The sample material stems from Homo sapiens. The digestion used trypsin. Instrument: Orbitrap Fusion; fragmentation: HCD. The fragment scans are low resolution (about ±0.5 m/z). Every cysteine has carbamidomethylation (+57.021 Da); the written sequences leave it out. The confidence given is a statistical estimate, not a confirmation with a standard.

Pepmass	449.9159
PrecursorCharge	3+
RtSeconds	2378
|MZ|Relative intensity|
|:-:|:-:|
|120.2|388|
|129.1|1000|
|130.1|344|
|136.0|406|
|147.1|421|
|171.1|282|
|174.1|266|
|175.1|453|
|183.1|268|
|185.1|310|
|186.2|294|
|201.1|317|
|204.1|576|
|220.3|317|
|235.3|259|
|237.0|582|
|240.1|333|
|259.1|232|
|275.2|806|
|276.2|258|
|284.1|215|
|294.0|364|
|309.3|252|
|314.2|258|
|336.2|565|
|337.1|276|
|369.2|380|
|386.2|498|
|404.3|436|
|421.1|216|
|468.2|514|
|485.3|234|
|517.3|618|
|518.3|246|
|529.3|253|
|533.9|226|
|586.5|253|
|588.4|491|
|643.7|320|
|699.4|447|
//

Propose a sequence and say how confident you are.
QKEVFQALEAGK
Est. probability: 0.99
Alternative assignments: none in contention

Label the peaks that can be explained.
120.2: imm. F; 129.1: y1-H2O+ or b2++; 147.1: y1+; 204.1: y2+; 259.1: y5++; 275.2: y3+; 386.2: b3+; 404.3: y4+; 485.3: b4+; 517.3: y5+; 518.3: y5+ M+1; 588.4: y6+

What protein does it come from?
Xin actin-binding repeat-containing protein 1 (XIRP1, Q702N8), residues 696 to 707.

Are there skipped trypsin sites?
The sequence shows 1: after K2.

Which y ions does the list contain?
y1, y2, y3, y4, y5 and y6.